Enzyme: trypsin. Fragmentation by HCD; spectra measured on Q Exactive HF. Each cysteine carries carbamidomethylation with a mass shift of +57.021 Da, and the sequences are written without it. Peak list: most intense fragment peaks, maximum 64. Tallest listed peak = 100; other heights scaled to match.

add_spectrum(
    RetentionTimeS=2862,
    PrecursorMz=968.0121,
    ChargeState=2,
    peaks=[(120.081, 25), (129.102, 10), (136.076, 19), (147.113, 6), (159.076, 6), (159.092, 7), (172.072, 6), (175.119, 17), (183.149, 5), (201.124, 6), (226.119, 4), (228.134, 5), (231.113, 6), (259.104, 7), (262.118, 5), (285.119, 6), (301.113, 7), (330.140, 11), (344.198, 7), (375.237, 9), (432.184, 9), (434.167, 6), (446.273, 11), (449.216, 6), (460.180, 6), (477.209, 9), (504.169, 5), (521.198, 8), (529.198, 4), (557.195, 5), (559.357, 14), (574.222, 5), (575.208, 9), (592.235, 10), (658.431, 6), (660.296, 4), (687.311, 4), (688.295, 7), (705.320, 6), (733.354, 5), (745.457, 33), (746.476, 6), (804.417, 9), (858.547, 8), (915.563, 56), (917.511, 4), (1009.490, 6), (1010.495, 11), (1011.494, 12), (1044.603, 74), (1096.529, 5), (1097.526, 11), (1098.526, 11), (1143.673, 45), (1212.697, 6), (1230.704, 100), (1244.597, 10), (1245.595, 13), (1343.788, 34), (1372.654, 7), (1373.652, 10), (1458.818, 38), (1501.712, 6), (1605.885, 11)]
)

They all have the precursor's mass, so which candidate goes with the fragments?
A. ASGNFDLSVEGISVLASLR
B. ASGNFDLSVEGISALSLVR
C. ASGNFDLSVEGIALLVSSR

(A)

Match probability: 0.99
Assignments: 175.119 y1, 375.237 y3, 446.273 y4, 559.357 y5, 658.431 y6, 745.457 y7, 858.547 y8, 915.563 y9, 1044.603 y10, 1143.673 y11, 1230.704 y12, 1343.788 y13, 1458.818 y14, 1605.885 y15, 159.076 b2, 330.140 b4, 477.209 b5, 592.235 b6, 705.320 b7, 1212.697 y12-H2O, 460.180 b5-NH3, 574.222 b6-H2O, 575.208 b6-NH3, 687.311 b7-H2O, 688.295 b7-NH3, 449.216 a5, 172.072 int GN, 201.124 int LS, 259.104 int SGN, 262.118 int NF, 434.167 int GNFD, 120.081 imm. F